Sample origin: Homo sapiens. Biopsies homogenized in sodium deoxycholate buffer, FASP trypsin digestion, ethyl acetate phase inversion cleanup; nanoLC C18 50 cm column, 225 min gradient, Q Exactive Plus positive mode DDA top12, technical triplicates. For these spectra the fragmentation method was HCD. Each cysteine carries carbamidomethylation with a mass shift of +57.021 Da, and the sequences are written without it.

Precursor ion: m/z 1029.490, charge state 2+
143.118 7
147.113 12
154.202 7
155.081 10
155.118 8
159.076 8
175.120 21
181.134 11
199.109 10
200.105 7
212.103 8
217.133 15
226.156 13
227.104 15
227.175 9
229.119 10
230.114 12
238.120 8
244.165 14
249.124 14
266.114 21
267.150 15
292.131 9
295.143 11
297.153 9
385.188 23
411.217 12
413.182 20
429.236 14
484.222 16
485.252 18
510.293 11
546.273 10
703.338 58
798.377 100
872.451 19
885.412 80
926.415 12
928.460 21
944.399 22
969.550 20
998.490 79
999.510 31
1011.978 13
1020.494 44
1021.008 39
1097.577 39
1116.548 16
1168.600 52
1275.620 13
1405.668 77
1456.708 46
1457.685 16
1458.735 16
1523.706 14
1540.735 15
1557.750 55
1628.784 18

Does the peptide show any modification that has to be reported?
No, there is none to report.

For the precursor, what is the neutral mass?
2056.965 Da, i.e. (m/z − 1.00728) × 2.

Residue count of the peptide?
18 residues.

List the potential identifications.
* QGPFATCQAVLSPSEYFR: 99%

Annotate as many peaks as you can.
155.081 int. GP, 175.120 y1, 200.105 int. QA, 266.114 b3-NH3, 413.182 b4-NH3, 484.222 b5-NH3, 485.252 y3, 798.377 y6, 885.412 y7, 944.399 b9-NH3, 998.490 y8, 1020.494 p-H2O^2+, 1097.577 y9, 1168.600 y10, 1456.708 y12, 1540.735 y13-NH3, 1557.750 y13, 1628.784 y14

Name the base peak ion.
The signal at m/z 798.377 is annotated y6: the last 6 residues (PSEYFR), charge 1+.

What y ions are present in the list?
y1, y3, y6, y7, y8, y9, y10, y12, y13 and y14.